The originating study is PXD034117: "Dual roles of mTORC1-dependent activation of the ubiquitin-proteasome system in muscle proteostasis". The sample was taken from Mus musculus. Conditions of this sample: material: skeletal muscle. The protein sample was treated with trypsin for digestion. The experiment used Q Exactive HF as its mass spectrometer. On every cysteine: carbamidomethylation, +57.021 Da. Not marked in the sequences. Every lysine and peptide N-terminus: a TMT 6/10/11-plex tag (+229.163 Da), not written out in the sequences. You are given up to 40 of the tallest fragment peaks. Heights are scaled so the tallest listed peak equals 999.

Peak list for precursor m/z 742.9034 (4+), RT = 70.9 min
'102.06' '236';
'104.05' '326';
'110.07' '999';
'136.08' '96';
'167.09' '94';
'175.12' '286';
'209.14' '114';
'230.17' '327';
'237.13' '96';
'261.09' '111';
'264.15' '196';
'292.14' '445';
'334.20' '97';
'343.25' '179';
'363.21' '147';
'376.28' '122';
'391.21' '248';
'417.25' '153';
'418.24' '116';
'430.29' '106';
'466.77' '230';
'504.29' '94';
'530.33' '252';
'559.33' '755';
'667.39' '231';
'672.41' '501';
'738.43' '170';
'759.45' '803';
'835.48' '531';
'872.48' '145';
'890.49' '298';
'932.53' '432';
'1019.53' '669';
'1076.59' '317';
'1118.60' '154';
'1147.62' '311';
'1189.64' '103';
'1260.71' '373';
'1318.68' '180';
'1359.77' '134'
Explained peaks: {"immonium E": 102.06, "immonium M": 104.05, "immonium H": 110.07, "y1": 175.12, "internal HV-28": 209.14, "cleaved tag": 230.17, "internal HV": 237.13, "internal ME": 261.09, "internal PGH": 292.14, "y5^2": 334.20, "b1": 343.25, "internal PGHV": 391.21, "y3": 417.25, "y7^2": 418.24, "b2": 430.29, "y8^2": 466.77, "internal PGHVL": 504.29, "y4": 530.33, "b3": 559.33, "y5": 667.39, "b4": 672.41, "y6": 738.43, "b5": 759.45, "y7": 835.48, "b6-18": 872.48, "b6": 890.49, "y8": 932.53, "b7": 1019.53, "y10": 1076.59, "b8": 1118.60, "y11": 1147.62, "b9": 1189.64, "y12": 1260.71, "b10": 1318.68, "y13": 1359.77}
Assignment: ISEISMEVAEPGHVLAGSPPAHLIER (near certain)
Modified residues: only the fixed ones
Chemical formula: C128[13C]4H215N34[15N]O40S
Theoretical neutral mass: 2967.5691 Da
Error: +5.2 ppm
Explained intensity: 94%
Cleavages seen: 21 of 25
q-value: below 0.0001
Source protein: Laminin subunit alpha-2 (Lama2, Q60675)
Position in protein: 1350-1375
Measured neutral mass: 2967.584 Da
Residues whose order the peaks leave open: P11-H13, G17-S18, I24-E25